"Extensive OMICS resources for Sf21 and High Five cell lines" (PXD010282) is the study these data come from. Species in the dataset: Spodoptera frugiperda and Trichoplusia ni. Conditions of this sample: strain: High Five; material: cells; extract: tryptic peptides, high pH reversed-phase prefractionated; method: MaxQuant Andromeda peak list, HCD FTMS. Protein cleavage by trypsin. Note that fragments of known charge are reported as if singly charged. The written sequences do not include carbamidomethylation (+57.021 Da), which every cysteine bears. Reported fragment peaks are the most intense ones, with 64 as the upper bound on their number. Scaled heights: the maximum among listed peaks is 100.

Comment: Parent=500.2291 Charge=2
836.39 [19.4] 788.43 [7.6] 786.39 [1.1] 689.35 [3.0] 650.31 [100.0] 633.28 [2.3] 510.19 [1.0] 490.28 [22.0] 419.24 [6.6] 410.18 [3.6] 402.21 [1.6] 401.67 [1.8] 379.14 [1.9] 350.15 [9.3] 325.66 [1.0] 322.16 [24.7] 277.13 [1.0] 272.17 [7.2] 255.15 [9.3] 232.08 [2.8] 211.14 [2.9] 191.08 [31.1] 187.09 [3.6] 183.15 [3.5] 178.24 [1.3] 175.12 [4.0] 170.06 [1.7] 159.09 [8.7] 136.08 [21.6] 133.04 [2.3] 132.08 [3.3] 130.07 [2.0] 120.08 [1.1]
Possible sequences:
#1 YWCAFPR | 99%
Monoisotopic mass: 998.4433 Da
Error: +0.4 ppm
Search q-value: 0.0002
Order not fixed by the main ion series: none
Fragment assignments:
120.08 → imm F
133.04 → imm C(cam)
136.08 → imm Y
159.09 → imm W
175.12 → y1
232.08 → internal CA
255.15 → y2-NH3
272.17 → y2
322.16 → a2
325.66 → y5++
350.15 → b2
379.14 → internal CAF
402.21 → y3-NH3
410.18 → y6-NH3++
419.24 → y3
490.28 → y4
510.19 → b3
633.28 → y5-NH3
650.31 → y5
836.39 → y6